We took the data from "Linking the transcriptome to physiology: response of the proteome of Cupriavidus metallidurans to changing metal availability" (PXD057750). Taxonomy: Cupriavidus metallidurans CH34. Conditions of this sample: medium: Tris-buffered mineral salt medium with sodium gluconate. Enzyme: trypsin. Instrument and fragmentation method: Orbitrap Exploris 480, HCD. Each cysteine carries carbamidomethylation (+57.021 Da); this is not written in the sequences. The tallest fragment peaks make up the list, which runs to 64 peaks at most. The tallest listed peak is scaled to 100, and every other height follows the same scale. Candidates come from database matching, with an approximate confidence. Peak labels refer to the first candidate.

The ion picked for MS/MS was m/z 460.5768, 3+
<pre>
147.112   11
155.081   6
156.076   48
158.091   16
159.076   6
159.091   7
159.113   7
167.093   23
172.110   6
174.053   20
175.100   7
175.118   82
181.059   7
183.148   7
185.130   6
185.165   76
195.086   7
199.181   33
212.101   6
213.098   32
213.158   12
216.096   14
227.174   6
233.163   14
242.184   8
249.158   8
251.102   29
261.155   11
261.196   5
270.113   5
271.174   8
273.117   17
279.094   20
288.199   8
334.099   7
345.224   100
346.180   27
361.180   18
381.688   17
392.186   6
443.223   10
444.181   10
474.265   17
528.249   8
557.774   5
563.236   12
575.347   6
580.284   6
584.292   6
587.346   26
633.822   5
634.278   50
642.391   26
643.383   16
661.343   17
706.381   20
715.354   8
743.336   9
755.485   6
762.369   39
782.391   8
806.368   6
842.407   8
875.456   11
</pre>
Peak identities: y1-NH3 = 158.091, y1 = 175.118, a2 = 199.181, b2 = 227.174, y2-NH3 = 273.117, y3 = 361.180, y7++ = 381.688, y5 = 563.236, y11++ = 633.822, y6 = 634.278, y7 = 762.369, y8 = 875.456
Top hit: LLDYLKASDADR
Estimated probability: 99%
Explained intensity: 28% | Cleavages seen: 8 of 11 | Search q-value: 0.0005 | Protein match: Small ribosomal subunit protein uS15 (rpsO, Q1LPW9) | Protein positions: 66-77 | Residues the ladder does not order: D3-Y4, S8-D9, A10-D11